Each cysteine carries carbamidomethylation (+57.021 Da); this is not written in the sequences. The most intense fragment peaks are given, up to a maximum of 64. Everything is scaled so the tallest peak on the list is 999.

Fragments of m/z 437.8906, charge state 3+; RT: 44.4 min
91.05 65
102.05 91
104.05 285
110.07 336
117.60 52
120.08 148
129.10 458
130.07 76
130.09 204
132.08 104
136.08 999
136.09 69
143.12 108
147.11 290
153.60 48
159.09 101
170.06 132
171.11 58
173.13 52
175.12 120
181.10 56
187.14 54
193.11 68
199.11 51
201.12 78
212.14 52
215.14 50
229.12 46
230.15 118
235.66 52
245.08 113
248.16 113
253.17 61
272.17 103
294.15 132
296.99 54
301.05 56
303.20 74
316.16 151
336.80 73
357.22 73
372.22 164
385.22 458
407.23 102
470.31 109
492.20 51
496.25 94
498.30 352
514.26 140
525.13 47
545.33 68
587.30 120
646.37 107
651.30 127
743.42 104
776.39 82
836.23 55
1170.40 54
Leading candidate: IRDIYDELM(+15.99)K - almost certain
Modifications: oxidation on M9
Formula: C57H94N14O19S
Theoretical neutral mass: 1310.6540 Da
Explained intensity: 57%
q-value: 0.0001
From protein: Proteasome subunit beta (prcB, A0A0K2GG69)
Residues: 259-268
Species: Nitrospira moscoviensis
Residues whose order the peaks leave open: I1-D3
Ions assigned: y_1 (147.11); y_2 (294.15); y_3 (407.23); y_5 (651.30); b_3 (385.22); b_3++ (193.11); b_4 (498.30); b_6 (776.39); y_1-H2O (129.10); y_1-NH3 (130.09); y_2-CH4SO (230.15); y_5-CH4SO (587.30); b_2-NH3 (253.17); a_3 (357.22); a_4 (470.31); internal DI-CO (201.12); internal DI (229.12); internal DE (245.08); Imm-E (102.05); Imm-M (104.05); Imm-Y (136.08)

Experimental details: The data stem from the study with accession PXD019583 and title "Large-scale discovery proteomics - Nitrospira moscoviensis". The sample was taken from Nitrospira moscoviensis. Conditions of this sample: run type: fraction series; strain: M-1; genome: NZ_CP011801.1; material: cells; medium: NOB mineral salts medium with nitrite; setting: membrane bioreactor, steady state; extract: soluble protein fraction, high pH reversed-phase fractionated; fraction: high pH fraction 4. The proteins had been digested by trypsin. Instrument = Q Exactive.